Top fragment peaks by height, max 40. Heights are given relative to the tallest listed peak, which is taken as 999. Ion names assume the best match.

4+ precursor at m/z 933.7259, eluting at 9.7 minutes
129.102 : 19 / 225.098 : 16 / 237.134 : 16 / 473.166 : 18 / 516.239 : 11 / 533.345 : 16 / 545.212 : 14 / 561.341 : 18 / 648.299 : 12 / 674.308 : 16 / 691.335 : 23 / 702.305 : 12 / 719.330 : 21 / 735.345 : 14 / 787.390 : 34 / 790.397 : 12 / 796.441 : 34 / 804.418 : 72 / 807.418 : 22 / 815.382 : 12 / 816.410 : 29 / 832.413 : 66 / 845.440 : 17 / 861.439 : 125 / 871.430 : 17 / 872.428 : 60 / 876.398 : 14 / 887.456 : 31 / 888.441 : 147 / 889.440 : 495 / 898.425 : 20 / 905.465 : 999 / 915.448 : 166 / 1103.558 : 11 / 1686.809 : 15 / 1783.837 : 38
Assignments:
y7	876.40
y9	1103.56
y15	1783.84
b2	225.10
b8-H2O	735.35
Best candidate: SHSGPSSLPEAPLKPPGPLVPPDQQDKVQC(+57.02)AEVNR
How sure: 60%
Neutral mass: 3730.874 Da

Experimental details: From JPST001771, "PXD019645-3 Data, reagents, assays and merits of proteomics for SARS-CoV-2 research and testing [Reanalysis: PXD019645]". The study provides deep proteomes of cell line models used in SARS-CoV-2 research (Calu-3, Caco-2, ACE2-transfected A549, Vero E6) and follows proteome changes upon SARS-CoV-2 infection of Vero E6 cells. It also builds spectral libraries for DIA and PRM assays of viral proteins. The enzyme used for digestion was trypsin. Acquired on Orbitrap Fusion Lumos.